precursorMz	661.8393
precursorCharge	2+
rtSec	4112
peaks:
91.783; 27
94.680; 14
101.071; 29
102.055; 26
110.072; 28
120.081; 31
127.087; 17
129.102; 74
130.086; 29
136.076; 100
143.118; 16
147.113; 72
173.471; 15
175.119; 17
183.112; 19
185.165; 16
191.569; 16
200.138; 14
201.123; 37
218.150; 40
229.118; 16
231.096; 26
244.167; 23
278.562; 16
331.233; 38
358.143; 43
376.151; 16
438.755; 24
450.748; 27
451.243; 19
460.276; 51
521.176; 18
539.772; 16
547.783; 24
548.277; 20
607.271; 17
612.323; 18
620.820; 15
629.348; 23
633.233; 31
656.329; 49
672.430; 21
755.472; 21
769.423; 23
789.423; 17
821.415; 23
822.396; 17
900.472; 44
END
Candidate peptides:
1. EVM(ox)QM(ox)LVELAK (0.99)
Modifications: oxidation on M3 and oxidation on M5
Explained intensity: 42%
Bonds covered: 7 of 10
Precursor neutral mass: 1321.664 Da
What each peak is:
mz,ion
101.071,Q immonium
102.055,a(1)
129.102,y(1)-18
130.086,y(1)-17
147.113,y(1)
200.138,y(2)-18
201.123,a(2)
218.150,y(2)
229.118,b(2)
331.233,y(3)
358.143,b(3)-18
376.151,b(3)
460.276,y(4)
547.783,y(9)^2+
633.233,b(5)-18
672.430,y(6)

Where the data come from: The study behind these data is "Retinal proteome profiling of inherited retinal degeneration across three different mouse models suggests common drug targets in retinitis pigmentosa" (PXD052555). Taxon: Mus musculus. Sample details: material: retina; genotype: Pde6b rd10 homozygous; health: retinitis pigmentosa model; time: postnatal day 38; setting: dark rearing to postnatal day 28, then cyclic light rearing for 9 days; sex: female. Proteins were cut into peptides with trypsin. Fragment spectra were generated by HCD and measured on Q Exactive.